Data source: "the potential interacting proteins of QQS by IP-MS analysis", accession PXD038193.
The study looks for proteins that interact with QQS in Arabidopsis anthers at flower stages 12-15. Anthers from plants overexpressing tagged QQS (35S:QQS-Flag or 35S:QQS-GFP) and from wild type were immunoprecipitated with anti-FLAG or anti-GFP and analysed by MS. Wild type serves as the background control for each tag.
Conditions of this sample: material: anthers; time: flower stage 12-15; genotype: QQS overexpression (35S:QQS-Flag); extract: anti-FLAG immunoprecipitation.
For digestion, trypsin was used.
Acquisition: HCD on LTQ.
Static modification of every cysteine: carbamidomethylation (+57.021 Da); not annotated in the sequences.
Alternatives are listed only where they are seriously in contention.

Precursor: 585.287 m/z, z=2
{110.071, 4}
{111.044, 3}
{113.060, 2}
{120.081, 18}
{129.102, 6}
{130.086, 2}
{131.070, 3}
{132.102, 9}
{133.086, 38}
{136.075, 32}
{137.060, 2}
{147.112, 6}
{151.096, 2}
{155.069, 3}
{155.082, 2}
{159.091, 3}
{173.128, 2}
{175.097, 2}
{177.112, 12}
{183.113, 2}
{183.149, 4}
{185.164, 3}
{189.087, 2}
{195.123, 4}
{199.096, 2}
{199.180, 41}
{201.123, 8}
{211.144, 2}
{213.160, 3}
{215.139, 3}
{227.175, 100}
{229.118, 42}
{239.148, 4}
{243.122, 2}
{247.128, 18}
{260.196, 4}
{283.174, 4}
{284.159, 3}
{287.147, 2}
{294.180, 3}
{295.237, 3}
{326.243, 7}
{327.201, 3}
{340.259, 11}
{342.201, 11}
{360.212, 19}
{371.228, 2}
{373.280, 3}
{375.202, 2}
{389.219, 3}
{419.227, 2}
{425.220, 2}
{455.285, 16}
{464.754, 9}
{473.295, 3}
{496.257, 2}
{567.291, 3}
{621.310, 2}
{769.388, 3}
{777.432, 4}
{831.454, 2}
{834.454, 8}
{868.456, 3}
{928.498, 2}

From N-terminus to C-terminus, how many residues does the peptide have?
It contains 11 residues.

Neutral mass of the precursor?
1168.559 Da, the result of (m/z minus 1.00728) times 2.

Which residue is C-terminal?
K (lysine).

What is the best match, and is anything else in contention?
DGYGPIAAMFK (almost certain, 99%)

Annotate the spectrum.
y(1) = 147.112; y(2) = 294.180; y(3) = 425.220; y(4) = 496.257; y(5) = 567.291; y(7) = 777.432; y(7)++ = 389.219; y(8) = 834.454; y(1)-H2O = 129.102; y(1)-NH3 = 130.086; F immonium = 120.081; Y immonium = 136.075

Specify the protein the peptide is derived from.
Beta-amylase 2, chloroplastic (BAM2, O65258), residues 405 to 415; the same sequence is also encoded elsewhere (other genes: 1).

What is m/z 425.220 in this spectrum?
You are looking at y(3) at m/z 425.220, which corresponds to the last 3 residues (MFK), charge 1+.

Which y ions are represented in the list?
y1, y2, y3, y4, y5, y7 and y8.